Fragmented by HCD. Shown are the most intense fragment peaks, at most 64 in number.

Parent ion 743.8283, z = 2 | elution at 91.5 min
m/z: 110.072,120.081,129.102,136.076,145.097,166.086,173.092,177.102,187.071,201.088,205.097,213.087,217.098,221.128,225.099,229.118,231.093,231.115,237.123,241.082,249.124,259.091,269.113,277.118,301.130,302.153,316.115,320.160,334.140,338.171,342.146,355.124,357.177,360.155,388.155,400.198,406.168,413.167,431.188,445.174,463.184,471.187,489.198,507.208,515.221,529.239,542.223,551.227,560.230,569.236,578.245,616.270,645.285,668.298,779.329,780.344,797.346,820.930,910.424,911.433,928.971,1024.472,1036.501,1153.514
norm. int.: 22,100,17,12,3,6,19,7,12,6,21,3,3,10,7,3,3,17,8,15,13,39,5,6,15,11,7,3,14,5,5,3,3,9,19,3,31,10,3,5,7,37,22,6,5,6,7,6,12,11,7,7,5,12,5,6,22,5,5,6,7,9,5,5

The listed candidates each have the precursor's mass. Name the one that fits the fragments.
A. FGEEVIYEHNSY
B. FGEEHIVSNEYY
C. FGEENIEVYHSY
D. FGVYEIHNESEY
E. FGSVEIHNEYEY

C = FGEENIEVYHSY.

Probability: 0.99
Labelled peaks:
110.072  immonium H
120.081  immonium F
136.076  immonium Y
177.102  a_2
187.071  int GE
205.097  b_2
225.099  int HS
229.118  int EV
241.082  int EE-H2O
259.091  int EE
269.113  y_2
301.130  int YH
316.115  int GEE
334.140  b_3
357.177  int ENI
400.198  int VYH
406.168  y_3
445.174  b_4-H2O
463.184  b_4
529.239  int EVYH
551.227  y_4-H2O
569.236  y_4
668.298  y_5
779.329  y_6-H2O
797.346  y_6
910.424  y_7
911.433  y_7 M+1
1024.472  y_8
1153.514  y_9